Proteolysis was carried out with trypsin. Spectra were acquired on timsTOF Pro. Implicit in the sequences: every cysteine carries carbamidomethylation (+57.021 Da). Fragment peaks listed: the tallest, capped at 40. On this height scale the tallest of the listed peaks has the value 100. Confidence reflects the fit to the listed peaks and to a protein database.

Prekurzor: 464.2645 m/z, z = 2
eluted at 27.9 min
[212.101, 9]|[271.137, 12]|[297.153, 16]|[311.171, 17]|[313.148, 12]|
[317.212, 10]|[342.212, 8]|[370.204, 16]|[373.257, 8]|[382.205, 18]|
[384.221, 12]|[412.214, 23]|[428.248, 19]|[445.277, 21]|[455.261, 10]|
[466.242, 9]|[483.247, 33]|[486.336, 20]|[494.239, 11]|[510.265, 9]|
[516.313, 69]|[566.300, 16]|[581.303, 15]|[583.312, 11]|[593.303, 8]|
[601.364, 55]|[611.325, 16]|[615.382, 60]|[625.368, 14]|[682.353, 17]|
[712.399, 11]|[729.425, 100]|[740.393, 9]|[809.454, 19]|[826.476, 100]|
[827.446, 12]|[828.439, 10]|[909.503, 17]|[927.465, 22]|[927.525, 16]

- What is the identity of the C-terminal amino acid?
  Lysine, i.e. K.

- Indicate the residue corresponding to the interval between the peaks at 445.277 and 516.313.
  The match is alanine (A): gap 71.036, residue mass 71.037.

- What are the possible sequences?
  {"TPNVAQAVK": "99%"}

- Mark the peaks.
  826.476 y8 | 729.425 y7 | 516.313 y5 | 615.382 y6 | 483.247 b5 | 412.214 b4 | 445.277 y4 | 809.454 y8-NH3 | 428.248 y4-NH3 | 382.205 internal PNVA | 311.171 internal PNV | 682.353 b7 | 927.525 parent | 611.325 b6 | 581.303 internal PNVAQA | 271.137 internal AQA | 313.148 b3 | 384.221 a4 | 712.399 y7-NH3 | 317.212 y3 | 455.261 parent-H2O++ | 510.265 internal PNVAQ | 212.101 internal PN | 593.303 b6-H2O

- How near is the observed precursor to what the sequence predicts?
  m/z calculated: 464.2665. Resulting error: -4.4 ppm.

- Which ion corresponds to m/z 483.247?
  You are looking at b5 at m/z 483.247, which corresponds to the first 5 residues (TPNVA), charge 1+.

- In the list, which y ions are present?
  y3, y4, y5, y6, y7 and y8.

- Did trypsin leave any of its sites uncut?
  None were missed.